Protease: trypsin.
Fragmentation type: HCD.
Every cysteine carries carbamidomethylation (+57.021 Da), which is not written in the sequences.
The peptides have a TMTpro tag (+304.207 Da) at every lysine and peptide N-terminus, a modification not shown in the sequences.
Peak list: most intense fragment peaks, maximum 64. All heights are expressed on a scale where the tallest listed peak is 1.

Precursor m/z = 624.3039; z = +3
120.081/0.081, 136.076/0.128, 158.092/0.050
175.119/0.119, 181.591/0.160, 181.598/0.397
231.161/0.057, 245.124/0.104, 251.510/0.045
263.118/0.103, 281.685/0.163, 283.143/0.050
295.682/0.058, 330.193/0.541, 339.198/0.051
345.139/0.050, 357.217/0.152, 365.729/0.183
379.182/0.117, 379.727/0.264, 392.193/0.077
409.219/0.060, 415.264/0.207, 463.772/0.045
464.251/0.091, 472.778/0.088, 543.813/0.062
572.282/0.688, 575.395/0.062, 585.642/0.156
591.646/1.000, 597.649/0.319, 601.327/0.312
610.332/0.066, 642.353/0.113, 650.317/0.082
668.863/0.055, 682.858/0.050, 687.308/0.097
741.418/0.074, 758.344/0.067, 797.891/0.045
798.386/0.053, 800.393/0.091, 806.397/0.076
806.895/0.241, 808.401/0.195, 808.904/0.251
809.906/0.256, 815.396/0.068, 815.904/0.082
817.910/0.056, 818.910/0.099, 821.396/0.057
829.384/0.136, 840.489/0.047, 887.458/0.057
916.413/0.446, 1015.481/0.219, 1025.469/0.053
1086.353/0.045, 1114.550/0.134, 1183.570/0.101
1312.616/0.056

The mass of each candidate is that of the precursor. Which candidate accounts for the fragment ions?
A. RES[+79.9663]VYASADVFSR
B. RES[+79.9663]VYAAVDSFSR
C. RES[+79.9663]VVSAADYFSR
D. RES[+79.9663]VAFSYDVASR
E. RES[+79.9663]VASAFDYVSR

Candidate C.

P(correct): 0.99
Ions assigned: 120.08 = imm F; 136.08 = imm Y; 158.09 = y1-NH3; 175.12 = y1; 231.16 = b1^2; 245.12 = y2-NH3; 295.68 = b2^2; 330.19 = b3-H3PO4^2; 345.14 = internal SAAD; 379.18 = b3^2; 379.73 = b4-H3PO4^2; 392.19 = y3-NH3; 409.22 = y3; 472.78 = b6-H3PO4^2; 543.81 = b8-H3PO4^2; 572.28 = y4; 591.65 = precursor-H3PO4^3; 601.33 = b9-H3PO4^2; 650.32 = b9^2; 682.86 = b10-H3PO4^2; 687.31 = y5; 758.34 = y6; 829.38 = y7; 916.41 = y8; 1015.48 = y9; 1114.55 = y10; 1183.57 = y11-H3PO4; 1312.62 = y12-H3PO4